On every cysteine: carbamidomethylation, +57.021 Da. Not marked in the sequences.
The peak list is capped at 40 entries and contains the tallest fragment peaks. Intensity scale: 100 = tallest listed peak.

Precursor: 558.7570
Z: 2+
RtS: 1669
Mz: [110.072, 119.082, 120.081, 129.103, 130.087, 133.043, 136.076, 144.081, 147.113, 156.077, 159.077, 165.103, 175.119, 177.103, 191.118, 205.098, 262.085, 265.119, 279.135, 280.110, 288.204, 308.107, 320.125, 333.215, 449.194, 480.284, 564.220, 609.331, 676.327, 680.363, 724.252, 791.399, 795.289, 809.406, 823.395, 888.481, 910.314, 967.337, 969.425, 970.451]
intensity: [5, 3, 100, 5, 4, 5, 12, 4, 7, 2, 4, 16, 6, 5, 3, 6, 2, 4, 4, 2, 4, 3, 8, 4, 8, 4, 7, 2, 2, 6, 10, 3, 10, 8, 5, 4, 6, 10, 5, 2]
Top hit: FCEAEFSVK
Estimated confidence: 99%
Calculated mass: 1115.4957 Da
Bonds covered: 6 of 8
Taxon: Homo sapiens
Neutral mass: 1115.499 Da
Peak assignments:
147.113  y_1
333.215  y_3
480.284  y_4
609.331  y_5
680.363  y_6
809.406  y_7
308.107  b_2
129.103  y_1-H2O
130.087  y_1-NH3
791.399  y_7-H2O
280.110  a_2
120.081  immonium F
133.043  immonium C(cam)

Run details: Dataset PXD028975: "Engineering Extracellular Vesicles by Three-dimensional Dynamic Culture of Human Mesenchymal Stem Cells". Sampled organism(s): Homo sapiens. Experimental condition: strain: primary bone marrow mesenchymal stem cells; material: extracellular vesicles from conditioned medium; treatment: 3D dynamic aggregate culture; medium: alpha-MEM with 10% EV-depleted fetal bovine serum; extract: PEG precipitation, S-trap digest, high pH reversed-phase fractionation. Protease: trypsin. The data come from Q Exactive HF.